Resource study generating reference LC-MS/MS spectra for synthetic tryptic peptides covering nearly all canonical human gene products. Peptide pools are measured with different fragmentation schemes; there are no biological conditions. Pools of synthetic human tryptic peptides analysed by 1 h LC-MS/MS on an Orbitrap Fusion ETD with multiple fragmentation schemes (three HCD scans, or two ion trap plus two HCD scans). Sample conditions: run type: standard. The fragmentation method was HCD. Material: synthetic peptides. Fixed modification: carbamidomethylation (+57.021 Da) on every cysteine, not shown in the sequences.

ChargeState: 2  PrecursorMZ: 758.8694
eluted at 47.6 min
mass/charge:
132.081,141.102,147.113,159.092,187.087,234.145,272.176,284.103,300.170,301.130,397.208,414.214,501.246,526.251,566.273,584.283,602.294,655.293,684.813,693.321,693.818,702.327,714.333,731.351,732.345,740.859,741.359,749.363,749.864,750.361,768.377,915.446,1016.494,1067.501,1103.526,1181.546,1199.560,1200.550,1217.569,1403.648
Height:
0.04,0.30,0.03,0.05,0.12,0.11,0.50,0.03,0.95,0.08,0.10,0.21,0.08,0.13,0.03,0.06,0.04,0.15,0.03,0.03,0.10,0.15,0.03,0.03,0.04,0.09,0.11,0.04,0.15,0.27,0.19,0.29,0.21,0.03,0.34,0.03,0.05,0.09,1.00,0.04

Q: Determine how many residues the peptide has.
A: Length: 12 residues.

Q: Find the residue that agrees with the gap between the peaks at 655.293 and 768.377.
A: A difference of 113.084 is observed; it matches leucine or isoleucine (L/I), residue mass 113.084.

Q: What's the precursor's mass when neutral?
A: Subtract 1.00728 from the m/z and multiply the result by 2: 1515.724 Da.

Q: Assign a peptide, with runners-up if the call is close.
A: {"LWNSTFLEEYSK": "99%"}

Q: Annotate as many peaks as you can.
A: 147.113 (y1+) | 159.092 (W immonium) | 234.145 (y2+) | 272.176 (a2+) | 300.170 (b2+) | 301.130 (int. WN) | 397.208 (y3+) | 414.214 (b3+) | 501.246 (b4+) | 526.251 (y4+) | 584.283 (b5-H2O+) | 602.294 (b5+) | 655.293 (y5+) | 693.321 (y11-H2O++) | 693.818 (y11-NH3++) | 702.327 (y11++) | 731.351 (b6-H2O+) | 749.363 (b6+) | 749.864 (p-H2O++) | 750.361 (p-NH3++) | 768.377 (y6+) | 915.446 (y7+) | 1016.494 (y8+) | 1103.526 (y9+) | 1199.560 (y10-H2O+) | 1200.550 (y10-NH3+) | 1217.569 (y10+) | 1403.648 (y11+)